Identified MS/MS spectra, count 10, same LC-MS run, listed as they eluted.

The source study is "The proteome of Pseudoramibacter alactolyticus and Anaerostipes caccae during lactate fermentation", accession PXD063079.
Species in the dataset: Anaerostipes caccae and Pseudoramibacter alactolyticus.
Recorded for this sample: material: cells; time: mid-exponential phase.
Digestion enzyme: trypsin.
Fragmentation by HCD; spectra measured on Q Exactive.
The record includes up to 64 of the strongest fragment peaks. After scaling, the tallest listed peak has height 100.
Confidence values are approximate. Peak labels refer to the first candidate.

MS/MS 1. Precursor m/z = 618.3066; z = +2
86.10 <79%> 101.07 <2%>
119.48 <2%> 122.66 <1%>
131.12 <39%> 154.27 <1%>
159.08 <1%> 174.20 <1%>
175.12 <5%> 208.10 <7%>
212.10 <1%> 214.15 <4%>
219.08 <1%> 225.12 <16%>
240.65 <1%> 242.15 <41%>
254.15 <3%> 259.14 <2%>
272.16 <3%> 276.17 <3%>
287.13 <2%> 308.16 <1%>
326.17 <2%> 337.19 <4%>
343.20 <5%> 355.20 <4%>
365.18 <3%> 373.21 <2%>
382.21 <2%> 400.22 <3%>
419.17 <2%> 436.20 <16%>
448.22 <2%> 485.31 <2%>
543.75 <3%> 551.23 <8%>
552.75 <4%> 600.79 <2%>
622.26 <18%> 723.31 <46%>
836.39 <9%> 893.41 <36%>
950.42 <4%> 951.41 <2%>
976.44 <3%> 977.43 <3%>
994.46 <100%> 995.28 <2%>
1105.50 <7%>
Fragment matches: 175.12 (y1 +R), 276.17 (y2 +T), 436.20 (y3 +C[+57.0215]), 551.23 (y4 +D), 622.26 (y5 +A), 723.31 (y6 +T), 836.39 (y7 +L), 893.41 (y8 +G), 994.46 (y9 +T), 242.15 (b2 +LQ), 343.20 (b3 +T), 400.22 (b4 +G), 259.14 (y2-NH3), 419.17 (y3-NH3), 977.43 (y9-NH3), 1105.50 (y10-NH3), 552.75 (y10-H2O^2), 225.12 (b2-NH3), 326.17 (b3-NH3), 382.21 (b4-H2O), 214.15 (a2), 159.08 (int TG), 254.15 (int TGL-H2O), 272.16 (int TGL), 287.13 (int QTG), 373.21 (int TGLT), 86.10 (imm L/I), 101.07 (imm Q)
Top hit: LQTGLTADC[+57.0215]TR
Posterior probability: 0.99
Elemental formula: C49H86N16O19S | Calculated monoisotopic mass: 1234.5976 Da | Precursor error: +0.9 ppm

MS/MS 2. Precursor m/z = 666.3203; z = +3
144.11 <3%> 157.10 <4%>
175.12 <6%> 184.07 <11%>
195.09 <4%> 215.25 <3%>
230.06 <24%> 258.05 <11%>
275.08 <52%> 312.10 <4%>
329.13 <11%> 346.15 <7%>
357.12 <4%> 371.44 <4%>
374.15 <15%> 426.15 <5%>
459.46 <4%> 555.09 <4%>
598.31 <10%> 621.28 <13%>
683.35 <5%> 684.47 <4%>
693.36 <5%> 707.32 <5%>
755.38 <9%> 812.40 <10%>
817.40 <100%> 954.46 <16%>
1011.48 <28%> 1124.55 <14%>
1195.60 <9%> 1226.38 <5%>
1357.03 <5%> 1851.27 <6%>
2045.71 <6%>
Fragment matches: 175.12 (y1 +R), 621.28 (y6), 817.40 (y8 +PV), 954.46 (y9 +H), 1011.48 (y10 +G), 1124.55 (y11 +L), 1195.60 (y12 +A), 598.31 (y12^2), 683.35 (y14^2 +GI), 755.38 (y16^2 +GS), 812.40 (y17^2 +N), 275.08 (b2 +C[+57.0215]N), 374.15 (b3 +V), 258.05 (b2-NH3), 357.12 (b3-NH3), 346.15 (a3), 157.10 (int VG), 195.09 (int GH)
Top hit: C[+57.0215]NVNGSGIALGHPVGC[+57.0215]TGAR
Posterior probability: 0.99
Elemental formula: C80H133N29O27S2 | Calculated monoisotopic mass: 1995.9367 Da | Precursor error: +1.2 ppm

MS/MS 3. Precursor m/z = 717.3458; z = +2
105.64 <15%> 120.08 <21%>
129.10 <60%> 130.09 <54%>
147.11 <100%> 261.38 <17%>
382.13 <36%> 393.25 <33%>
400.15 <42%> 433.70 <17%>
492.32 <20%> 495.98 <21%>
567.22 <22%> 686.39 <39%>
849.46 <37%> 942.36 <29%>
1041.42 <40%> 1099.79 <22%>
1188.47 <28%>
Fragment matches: 147.11 (y1 +K), 393.25 (y3 +FV), 492.32 (y4 +V), 686.39 (y6 +GH), 849.46 (y7 +Y), 400.15 (b5), 942.36 (b10), 1041.42 (b11 +V), 129.10 (y1-H2O), 130.09 (y1-NH3), 382.13 (b5-H2O), 567.22 (b7-H2O), 120.08 (imm F)
Top hit: [-17.0265]-QSGGSGQYGHVFVK
Posterior probability: 0.90
Elemental formula: C64H92N18O20 | Calculated monoisotopic mass: 1432.6735 Da | Precursor error: +2.5 ppm

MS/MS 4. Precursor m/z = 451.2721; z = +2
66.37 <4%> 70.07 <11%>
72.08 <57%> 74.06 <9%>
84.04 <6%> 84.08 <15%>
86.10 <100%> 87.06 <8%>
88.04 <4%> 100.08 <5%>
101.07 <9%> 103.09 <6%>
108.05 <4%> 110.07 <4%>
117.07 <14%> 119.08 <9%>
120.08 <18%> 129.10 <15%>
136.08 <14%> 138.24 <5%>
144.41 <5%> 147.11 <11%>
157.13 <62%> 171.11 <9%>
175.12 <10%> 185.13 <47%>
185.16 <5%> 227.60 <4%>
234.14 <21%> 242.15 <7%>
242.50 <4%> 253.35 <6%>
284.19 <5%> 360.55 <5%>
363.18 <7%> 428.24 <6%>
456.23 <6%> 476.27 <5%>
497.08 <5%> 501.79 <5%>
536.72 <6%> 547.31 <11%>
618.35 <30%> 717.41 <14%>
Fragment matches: 147.11 (y1 +K), 234.14 (y2 +S), 363.18 (y3 +E), 476.27 (y4 +L), 547.31 (y5 +A), 618.35 (y6 +A), 717.41 (y7 +V), 185.13 (b2 +AL), 284.19 (b3 +V), 129.10 (y1-H2O), 157.13 (a2), 171.11 (int VA), 242.15 (int VAA), 72.08 (imm V), 84.04 (imm E-H2O), 84.08 (imm K-NH3), 86.10 (imm L/I)
Top hit: ALVAALESK
Posterior probability: 0.99
Elemental formula: C40H72N10O13 | Calculated monoisotopic mass: 900.5280 Da | Precursor error: +1.8 ppm

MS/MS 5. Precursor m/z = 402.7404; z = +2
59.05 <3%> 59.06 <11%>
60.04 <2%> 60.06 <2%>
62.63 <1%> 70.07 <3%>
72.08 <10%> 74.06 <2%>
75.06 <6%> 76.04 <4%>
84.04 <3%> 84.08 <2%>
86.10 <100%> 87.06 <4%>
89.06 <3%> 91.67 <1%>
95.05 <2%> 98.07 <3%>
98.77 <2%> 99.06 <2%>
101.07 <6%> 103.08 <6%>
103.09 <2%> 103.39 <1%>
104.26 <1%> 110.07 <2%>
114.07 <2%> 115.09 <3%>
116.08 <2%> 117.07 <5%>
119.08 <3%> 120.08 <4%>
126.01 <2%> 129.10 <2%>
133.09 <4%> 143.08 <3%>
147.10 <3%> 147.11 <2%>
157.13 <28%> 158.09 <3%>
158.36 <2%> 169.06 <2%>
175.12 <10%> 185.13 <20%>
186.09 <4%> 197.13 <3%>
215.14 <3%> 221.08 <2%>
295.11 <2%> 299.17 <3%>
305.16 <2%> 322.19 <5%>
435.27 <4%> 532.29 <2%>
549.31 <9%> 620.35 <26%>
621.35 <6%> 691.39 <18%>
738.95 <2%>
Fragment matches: 175.12 (y1 +R), 322.19 (y2 +F), 435.27 (y3 +I), 549.31 (y4 +N), 620.35 (y5 +A), 691.39 (y6 +A), 185.13 (b2 +LA), 158.09 (y1-NH3), 305.16 (y2-NH3), 532.29 (y4-NH3), 157.13 (a2), 115.09 (int AA-CO), 143.08 (int AA), 186.09 (int AN), 299.17 (int ANI), 86.10 (imm L/I), 87.06 (imm N), 120.08 (imm F)
Top hit: LAANIFR
Posterior probability: 0.99
Elemental formula: C37H61N11O9 | Calculated monoisotopic mass: 803.4654 Da | Precursor error: +1.1 ppm

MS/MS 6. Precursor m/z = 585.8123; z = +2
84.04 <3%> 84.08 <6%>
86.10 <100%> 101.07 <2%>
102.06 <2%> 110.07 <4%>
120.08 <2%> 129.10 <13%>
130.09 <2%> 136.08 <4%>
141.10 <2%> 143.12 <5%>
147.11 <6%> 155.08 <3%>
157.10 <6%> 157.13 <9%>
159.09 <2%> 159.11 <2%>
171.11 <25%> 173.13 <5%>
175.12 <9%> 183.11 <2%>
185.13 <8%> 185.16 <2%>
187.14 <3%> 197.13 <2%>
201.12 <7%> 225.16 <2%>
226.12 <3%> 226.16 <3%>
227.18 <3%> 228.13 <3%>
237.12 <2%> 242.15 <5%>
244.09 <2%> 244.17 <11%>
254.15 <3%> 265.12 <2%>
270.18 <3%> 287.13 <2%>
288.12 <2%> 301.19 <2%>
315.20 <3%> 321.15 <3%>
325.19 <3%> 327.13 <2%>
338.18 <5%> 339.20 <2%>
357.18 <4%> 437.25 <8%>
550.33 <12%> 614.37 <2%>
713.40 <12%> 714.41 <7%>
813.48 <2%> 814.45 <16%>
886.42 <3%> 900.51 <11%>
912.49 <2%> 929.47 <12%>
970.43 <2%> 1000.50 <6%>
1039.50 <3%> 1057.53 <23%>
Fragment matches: 175.12 (y1 +R), 338.18 (y2 +Y), 437.25 (y3 +V), 550.33 (y4 +I), 713.40 (y5 +Y), 814.45 (y6 +T), 929.47 (y7 +D), 1000.50 (y8 +A), 1057.53 (y9 +G), 171.11 (b2 +LG), 242.15 (b3 +A), 357.18 (b4 +D), 321.15 (y2-NH3), 143.12 (a2), 237.12 (int TY-CO), 244.09 (int GAD), 265.12 (int TY), 288.12 (int ADT), 86.10 (imm L/I), 136.08 (imm Y)
Top hit: LGADTYIVYR
Posterior probability: 0.99
Elemental formula: C54H83N13O16 | Calculated monoisotopic mass: 1169.6081 Da | Precursor error: +1.7 ppm
Likely interfering peptide: GVISVTANIAPK (2+, m/z 585.35): 147.11 (y1), 157.10 (b2), 244.17 (y2), 270.18 (b3), 315.20 (y3), 714.41 (y7), 813.48 (y8), 900.51 (y9)

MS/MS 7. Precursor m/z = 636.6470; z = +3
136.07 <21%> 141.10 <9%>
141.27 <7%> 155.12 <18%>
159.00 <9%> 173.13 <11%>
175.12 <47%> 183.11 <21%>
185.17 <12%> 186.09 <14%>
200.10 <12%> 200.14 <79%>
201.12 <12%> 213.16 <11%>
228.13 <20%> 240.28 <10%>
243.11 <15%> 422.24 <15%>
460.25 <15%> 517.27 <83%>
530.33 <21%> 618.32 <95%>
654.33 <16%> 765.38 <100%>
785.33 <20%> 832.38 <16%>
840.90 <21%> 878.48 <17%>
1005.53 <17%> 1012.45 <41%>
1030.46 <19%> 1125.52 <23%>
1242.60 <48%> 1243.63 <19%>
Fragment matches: 175.12 (y1 +R), 460.25 (y4 +VGE), 517.27 (y5 +G), 618.32 (y6 +T), 765.38 (y7 +F), 878.48 (y8 +I), 1242.60 (y12), 840.90 (y16^2), 228.13 (b2 +NI), 1030.46 (b10), 832.38 (y16-NH3^2), 1012.45 (b10-H2O), 1125.52 (b11-H2O), 200.14 (a2), 173.13 (int SI-CO), 183.11 (int SI-H2O), 201.12 (int SI), 136.07 (imm Y)
Top hit: NIATEHGGYSIFTGVGER
Posterior probability: 0.90
Elemental formula: C83H126N24O28 | Calculated monoisotopic mass: 1906.9173 Da | Precursor error: +1.0 ppm

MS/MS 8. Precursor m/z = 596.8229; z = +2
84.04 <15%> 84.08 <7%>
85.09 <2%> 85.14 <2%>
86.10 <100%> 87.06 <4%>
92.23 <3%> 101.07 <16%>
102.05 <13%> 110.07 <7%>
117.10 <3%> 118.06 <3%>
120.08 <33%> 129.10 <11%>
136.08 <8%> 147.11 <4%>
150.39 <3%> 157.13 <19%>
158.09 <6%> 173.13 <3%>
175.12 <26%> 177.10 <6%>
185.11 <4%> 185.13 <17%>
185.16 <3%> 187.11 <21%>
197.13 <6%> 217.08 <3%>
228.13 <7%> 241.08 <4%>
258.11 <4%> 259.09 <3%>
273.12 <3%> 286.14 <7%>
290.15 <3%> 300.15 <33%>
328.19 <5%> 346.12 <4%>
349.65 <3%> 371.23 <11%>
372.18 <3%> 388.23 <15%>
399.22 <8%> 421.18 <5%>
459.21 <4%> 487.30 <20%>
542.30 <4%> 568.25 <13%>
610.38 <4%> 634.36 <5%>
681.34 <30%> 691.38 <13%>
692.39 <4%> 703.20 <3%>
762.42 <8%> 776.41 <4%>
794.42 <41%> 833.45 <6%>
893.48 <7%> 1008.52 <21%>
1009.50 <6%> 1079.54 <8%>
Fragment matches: 175.12 (y1 +R), 290.15 (y2 +D), 421.18 (y3 +M), 568.25 (y4 +F), 681.34 (y5 +I), 794.42 (y6 +I), 1008.52 (y8 +DV), 1079.54 (y9 +A), 185.13 (b2 +LA), 300.15 (b3 +D), 399.22 (b4 +V), 158.09 (y1-NH3), 273.12 (y2-NH3), 776.41 (y6-H2O), 157.13 (a2), 371.23 (a4), 286.14 (int ADV), 328.19 (int DVI), 86.10 (imm L/I), 120.08 (imm F)
Top hit: LADVIIFMDR
Posterior probability: 0.99
Elemental formula: C54H89N13O15S | Calculated monoisotopic mass: 1191.6322 Da | Precursor error: -0.8 ppm

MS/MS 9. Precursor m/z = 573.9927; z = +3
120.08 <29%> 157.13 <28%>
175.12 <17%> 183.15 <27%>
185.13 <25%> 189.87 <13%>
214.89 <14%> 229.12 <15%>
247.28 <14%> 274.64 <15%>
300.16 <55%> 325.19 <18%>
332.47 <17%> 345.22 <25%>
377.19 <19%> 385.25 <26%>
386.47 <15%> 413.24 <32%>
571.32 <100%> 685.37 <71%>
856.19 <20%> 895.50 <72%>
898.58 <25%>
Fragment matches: 175.12 (y1 +R), 345.22 (y3 +VA), 571.32 (y5 +PE), 685.37 (y6 +N), 895.50 (y8 +PI), 185.13 (b2 +AL), 300.16 (b3 +D), 413.24 (b4 +I), 157.13 (a2), 385.25 (a4), 229.12 (int LD), 325.19 (int PIN)
Top hit: ALDILGELPINPEVAR
Posterior probability: 0.99
Elemental formula: C77H130N20O24 | Calculated monoisotopic mass: 1718.9567 Da | Precursor error: -0.2 ppm

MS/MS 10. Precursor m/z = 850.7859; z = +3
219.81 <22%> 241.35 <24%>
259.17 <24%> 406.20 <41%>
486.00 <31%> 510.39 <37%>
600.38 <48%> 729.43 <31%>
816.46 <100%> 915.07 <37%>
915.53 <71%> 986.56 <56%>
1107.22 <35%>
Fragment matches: 600.38 (y5), 729.43 (y6 +E), 816.46 (y7 +S), 915.53 (y8 +V), 986.56 (y9 +A), 406.20 (b3 +YLE)
Top hit: YLELLSNDFPSITAAVSEVVNLR
Posterior probability: 0.90
Elemental formula: C115H184N28O37 | Calculated monoisotopic mass: 2549.3377 Da | Precursor error: -0.7 ppm